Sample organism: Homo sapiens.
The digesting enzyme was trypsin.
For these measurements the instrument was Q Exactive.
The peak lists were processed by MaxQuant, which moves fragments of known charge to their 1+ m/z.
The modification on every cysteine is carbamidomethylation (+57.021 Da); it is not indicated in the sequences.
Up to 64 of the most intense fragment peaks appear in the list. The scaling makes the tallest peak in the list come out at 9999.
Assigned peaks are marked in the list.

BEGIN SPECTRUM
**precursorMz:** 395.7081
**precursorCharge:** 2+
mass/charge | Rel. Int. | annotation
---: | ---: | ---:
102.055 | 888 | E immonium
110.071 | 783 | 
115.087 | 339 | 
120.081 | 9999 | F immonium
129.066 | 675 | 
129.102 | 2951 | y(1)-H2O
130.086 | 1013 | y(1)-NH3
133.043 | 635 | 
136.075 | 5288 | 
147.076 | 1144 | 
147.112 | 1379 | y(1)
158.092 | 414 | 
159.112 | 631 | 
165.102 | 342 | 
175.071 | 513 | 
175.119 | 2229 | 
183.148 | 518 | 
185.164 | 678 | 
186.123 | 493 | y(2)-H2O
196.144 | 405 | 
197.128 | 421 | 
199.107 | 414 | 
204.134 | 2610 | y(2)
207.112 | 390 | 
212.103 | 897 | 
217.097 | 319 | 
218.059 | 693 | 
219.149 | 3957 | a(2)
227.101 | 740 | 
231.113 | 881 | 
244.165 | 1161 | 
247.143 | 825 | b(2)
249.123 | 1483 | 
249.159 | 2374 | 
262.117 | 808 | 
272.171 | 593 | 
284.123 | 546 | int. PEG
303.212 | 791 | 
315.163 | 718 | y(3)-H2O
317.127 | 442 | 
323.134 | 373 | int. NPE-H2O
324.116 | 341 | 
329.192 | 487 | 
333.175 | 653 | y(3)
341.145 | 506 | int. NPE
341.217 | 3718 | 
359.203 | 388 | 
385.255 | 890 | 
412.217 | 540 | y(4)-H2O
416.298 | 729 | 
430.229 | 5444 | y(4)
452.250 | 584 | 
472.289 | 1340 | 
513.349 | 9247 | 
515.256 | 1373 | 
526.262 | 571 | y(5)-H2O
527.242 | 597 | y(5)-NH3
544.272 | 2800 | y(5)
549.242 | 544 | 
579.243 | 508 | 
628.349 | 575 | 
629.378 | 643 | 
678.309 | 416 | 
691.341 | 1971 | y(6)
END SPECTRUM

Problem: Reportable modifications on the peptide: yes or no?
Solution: No.

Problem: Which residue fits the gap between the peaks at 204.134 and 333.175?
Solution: The gap amounts to 129.041; the matching residue is glutamate (E) at residue mass 129.043.

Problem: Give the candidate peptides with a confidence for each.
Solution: VFNPEGK, probability 99%

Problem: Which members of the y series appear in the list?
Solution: y1, y2, y3, y4, y5 and y6.

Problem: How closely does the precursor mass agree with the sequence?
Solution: The mass error is -0.6 ppm, as the calculated m/z is 395.7083.

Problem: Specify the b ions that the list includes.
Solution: b2.

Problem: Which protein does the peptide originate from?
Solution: General transcription factor 3C polypeptide 4 (GTF3C4, Q9UKN8), residues 150 to 156.